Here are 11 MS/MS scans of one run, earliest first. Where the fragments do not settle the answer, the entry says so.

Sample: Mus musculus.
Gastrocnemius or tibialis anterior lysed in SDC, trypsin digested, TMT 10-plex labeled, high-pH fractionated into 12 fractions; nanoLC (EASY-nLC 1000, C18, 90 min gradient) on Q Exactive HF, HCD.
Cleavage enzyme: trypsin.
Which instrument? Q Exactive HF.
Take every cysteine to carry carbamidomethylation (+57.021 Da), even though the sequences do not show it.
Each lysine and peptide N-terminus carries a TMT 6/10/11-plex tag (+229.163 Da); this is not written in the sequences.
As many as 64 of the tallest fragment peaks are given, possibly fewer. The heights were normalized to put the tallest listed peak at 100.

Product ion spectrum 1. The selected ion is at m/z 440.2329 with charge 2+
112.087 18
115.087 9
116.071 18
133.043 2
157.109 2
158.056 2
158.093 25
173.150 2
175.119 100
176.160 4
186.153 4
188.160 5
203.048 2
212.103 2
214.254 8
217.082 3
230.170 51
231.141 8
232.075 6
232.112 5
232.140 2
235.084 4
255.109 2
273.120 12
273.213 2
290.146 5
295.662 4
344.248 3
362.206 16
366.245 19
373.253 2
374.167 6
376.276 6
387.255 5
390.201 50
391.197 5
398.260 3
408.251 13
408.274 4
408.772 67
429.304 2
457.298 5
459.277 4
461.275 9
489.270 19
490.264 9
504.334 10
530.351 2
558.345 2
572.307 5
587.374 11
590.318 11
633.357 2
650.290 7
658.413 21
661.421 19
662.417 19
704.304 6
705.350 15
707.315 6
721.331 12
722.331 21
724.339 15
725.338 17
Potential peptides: unassigned
Precursor neutral mass: 878.451 Da

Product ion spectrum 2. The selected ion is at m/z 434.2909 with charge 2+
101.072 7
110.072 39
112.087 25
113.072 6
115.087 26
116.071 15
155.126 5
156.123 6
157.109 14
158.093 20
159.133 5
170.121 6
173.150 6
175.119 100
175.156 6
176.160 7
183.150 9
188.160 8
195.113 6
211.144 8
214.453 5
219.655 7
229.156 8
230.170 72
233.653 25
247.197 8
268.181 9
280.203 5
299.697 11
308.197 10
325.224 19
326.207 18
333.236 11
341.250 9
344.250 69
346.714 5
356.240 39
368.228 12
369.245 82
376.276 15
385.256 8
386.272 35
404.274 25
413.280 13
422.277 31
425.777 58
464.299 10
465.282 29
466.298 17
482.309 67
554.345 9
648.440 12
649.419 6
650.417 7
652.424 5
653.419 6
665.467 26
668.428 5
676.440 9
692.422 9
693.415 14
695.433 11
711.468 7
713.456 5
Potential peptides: not identified
Precursor neutral mass: 866.567 Da

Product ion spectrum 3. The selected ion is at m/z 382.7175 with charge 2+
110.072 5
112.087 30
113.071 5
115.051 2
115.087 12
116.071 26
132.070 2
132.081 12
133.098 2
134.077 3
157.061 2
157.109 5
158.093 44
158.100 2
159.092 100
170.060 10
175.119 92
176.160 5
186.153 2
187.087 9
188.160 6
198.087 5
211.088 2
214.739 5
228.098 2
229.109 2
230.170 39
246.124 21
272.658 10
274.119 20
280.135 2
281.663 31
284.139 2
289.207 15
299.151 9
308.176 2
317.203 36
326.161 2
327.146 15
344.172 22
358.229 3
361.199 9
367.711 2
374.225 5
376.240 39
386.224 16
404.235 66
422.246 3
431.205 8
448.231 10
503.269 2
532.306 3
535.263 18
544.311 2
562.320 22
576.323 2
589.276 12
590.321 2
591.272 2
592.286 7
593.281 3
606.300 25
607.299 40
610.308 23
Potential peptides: no reliable match
Precursor neutral mass: 763.420 Da

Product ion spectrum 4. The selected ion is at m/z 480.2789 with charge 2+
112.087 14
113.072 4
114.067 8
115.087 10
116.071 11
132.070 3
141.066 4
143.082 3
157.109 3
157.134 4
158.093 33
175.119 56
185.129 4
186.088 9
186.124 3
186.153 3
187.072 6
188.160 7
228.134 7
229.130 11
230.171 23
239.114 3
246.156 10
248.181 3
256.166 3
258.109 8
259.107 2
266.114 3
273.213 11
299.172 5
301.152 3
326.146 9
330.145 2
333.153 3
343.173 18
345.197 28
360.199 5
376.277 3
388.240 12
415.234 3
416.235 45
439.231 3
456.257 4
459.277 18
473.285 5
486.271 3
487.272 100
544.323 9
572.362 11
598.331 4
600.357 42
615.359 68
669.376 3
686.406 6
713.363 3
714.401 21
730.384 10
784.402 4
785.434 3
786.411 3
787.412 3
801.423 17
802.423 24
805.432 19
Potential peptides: no confident match
Precursor neutral mass: 958.543 Da

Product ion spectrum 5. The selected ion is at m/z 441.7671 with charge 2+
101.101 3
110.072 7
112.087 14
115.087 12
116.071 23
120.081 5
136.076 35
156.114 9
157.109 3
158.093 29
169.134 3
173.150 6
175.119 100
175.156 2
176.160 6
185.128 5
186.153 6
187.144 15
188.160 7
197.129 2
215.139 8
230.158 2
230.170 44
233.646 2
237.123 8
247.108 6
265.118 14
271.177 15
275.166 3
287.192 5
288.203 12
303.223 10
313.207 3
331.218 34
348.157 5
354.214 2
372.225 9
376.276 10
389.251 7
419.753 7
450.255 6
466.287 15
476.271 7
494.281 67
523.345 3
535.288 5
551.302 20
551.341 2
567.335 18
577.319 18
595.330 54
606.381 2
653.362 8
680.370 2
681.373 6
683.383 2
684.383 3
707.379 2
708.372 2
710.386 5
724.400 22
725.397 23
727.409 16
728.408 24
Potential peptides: unknown
Precursor neutral mass: 881.520 Da

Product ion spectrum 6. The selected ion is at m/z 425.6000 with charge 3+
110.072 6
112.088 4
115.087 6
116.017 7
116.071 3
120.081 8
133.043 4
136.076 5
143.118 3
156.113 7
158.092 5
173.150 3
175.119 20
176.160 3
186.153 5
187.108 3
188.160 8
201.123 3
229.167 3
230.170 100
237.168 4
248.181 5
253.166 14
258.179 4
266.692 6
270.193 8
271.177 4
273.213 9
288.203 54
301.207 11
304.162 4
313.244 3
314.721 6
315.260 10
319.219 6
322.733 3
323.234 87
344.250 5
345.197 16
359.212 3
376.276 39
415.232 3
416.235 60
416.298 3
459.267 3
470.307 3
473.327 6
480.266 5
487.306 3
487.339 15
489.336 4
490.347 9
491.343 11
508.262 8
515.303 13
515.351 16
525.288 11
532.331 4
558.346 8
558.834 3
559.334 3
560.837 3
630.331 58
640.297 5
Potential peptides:
* EGVDKIR: fairly confident, 85%
* something else: doubtful, 15%
Precursor mass error: +1.7 ppm | Cleavages seen: 6 of 6 | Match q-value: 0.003 | Precursor neutral mass: 1273.778 Da | Stretches of unproven order: none
Peak identities:
110.072 6 unassigned
112.088 4 R-NH3 immonium
115.087 6 unassigned
116.017 7 unassigned
116.071 3 unassigned
120.081 8 unassigned
133.043 4 unassigned
136.076 5 unassigned
143.118 3 unassigned
156.113 7 unassigned
158.092 5 y1-NH3
173.150 3 unassigned
175.119 20 y1
176.160 3 unassigned
186.153 5 unassigned
187.108 3 unassigned
188.160 8 unassigned
201.123 3 unassigned
229.167 3 unassigned
230.170 100 tag ion
237.168 4 unassigned
248.181 5 unassigned
253.166 14 unassigned
258.179 4 unassigned
266.692 6 unassigned
270.193 8 y2-H2O
271.177 4 y2-NH3
273.213 9 unassigned
288.203 54 y2
301.207 11 unassigned
304.162 4 unassigned
313.244 3 unassigned
314.721 6 y3-NH3(2+)
315.260 10 unassigned
319.219 6 unassigned
322.733 3 unassigned
323.234 87 y3(2+)
344.250 5 unassigned
345.197 16 unassigned
359.212 3 b1
376.276 39 unassigned
415.232 3 unassigned
416.235 60 b2
416.298 3 unassigned
459.267 3 unassigned
470.307 3 unassigned
473.327 6 unassigned
480.266 5 unassigned
487.306 3 a3
487.339 15 unassigned
489.336 4 unassigned
490.347 9 unassigned
491.343 11 unassigned
508.262 8 unassigned
515.303 13 b3
515.351 16 unassigned
525.288 11 unassigned
532.331 4 unassigned
558.346 8 unassigned
558.834 3 unassigned
559.334 3 unassigned
560.837 3 unassigned
630.331 58 b4
640.297 5 unassigned

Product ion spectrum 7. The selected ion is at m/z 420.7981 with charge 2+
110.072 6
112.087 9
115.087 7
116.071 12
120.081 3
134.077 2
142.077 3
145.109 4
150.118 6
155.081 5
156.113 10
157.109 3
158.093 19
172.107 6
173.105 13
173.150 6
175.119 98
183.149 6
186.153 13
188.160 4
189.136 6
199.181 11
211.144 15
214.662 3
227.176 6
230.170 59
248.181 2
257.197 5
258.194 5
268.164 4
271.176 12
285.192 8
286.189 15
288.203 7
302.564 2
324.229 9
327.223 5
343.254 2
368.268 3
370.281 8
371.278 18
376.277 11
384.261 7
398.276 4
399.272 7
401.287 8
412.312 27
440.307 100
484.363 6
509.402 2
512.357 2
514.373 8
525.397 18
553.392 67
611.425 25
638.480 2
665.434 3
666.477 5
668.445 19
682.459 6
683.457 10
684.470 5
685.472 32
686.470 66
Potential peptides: unknown
Precursor neutral mass: 839.582 Da

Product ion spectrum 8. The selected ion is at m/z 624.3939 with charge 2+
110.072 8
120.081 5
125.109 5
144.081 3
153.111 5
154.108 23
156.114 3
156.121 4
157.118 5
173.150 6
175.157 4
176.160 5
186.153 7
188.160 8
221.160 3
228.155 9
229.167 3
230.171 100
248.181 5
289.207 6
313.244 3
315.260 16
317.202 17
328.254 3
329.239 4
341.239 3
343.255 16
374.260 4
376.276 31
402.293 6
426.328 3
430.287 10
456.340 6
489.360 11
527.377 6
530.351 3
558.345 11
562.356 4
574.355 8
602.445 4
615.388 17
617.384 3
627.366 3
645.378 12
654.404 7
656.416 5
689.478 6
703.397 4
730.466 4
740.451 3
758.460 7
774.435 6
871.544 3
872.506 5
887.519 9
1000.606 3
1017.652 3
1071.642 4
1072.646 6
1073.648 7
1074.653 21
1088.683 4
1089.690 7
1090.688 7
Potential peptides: no confident match
Precursor neutral mass: 1246.773 Da
A peptide near this m/z would explain some peaks: SLQSLLK (2+, m/z 623.91): y1 376.276; b2 430.287; y2 489.360; b3 558.345; y3 602.445; b4 645.378; y4 689.478; b5 758.460; b6 871.544

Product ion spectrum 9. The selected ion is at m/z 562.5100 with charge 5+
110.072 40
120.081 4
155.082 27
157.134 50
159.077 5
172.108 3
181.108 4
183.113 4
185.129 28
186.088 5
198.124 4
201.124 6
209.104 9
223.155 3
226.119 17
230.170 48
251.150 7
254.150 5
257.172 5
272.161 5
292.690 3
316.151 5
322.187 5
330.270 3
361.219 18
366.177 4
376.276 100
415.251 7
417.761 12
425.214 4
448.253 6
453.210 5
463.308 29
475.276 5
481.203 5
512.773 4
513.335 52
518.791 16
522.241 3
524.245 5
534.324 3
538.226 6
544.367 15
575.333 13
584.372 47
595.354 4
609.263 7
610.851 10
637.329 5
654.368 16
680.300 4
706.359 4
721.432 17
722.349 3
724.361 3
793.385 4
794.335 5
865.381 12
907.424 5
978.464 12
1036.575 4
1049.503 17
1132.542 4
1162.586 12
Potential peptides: not identified
Precursor neutral mass: 2807.514 Da

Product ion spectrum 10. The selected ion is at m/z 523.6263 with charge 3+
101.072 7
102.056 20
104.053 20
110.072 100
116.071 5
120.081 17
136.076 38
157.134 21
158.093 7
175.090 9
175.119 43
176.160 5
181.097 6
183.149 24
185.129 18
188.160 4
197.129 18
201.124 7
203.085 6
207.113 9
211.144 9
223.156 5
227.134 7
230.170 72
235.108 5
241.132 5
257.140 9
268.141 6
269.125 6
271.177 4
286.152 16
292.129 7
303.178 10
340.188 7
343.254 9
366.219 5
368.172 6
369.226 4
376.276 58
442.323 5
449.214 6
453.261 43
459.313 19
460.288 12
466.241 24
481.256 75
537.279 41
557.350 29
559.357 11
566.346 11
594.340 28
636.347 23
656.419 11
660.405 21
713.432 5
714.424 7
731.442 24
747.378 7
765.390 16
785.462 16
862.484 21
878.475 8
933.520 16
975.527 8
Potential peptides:
* LYQVAEAVYQR: leaning, 80%
* something else: doubtful, 20%
Precursor neutral mass: 1567.857 Da
Peak identities:
101.072 7 Q immonium
102.056 20 E immonium
104.053 20 unassigned
110.072 100 unassigned
116.071 5 unassigned
120.081 17 unassigned
136.076 38 Y immonium
157.134 21 unassigned
158.093 7 y1-NH3
175.090 9 unassigned
175.119 43 y1
176.160 5 unassigned
181.097 6 unassigned
183.149 24 unassigned
185.129 18 unassigned
188.160 4 unassigned
197.129 18 unassigned
201.124 7 unassigned
203.085 6 unassigned
207.113 9 unassigned
211.144 9 unassigned
223.156 5 unassigned
227.134 7 unassigned
230.170 72 tag ion
235.108 5 unassigned
241.132 5 unassigned
257.140 9 unassigned
268.141 6 unassigned
269.125 6 unassigned
271.177 4 unassigned
286.152 16 y2-NH3
292.129 7 unassigned
303.178 10 y2
340.188 7 unassigned
343.254 9 b1
366.219 5 unassigned
368.172 6 unassigned
369.226 4 unassigned
376.276 58 unassigned
442.323 5 unassigned
449.214 6 y3-NH3
453.261 43 unassigned
459.313 19 unassigned
460.288 12 unassigned
466.241 24 y3
481.256 75 unassigned
537.279 41 unassigned
557.350 29 unassigned
559.357 11 unassigned
566.346 11 unassigned
594.340 28 unassigned
636.347 23 y5
656.419 11 unassigned
660.405 21 unassigned
713.432 5 unassigned
714.424 7 unassigned
731.442 24 unassigned
747.378 7 y6-H2O
765.390 16 y6
785.462 16 unassigned
862.484 21 unassigned
878.475 8 unassigned
933.520 16 b6
975.527 8 unassigned

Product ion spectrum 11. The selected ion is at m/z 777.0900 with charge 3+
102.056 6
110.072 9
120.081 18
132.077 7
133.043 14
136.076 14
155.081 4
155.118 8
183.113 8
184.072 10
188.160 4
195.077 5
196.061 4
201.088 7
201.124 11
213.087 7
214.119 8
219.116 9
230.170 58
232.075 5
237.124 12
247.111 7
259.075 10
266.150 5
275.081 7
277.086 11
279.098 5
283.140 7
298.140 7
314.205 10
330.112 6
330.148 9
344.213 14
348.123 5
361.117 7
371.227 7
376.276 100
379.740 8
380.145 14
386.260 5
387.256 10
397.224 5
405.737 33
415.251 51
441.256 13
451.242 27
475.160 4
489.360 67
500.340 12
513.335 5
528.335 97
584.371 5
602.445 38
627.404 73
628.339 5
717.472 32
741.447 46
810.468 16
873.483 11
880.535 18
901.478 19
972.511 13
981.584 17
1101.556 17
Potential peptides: unassigned
Precursor neutral mass: 2328.248 Da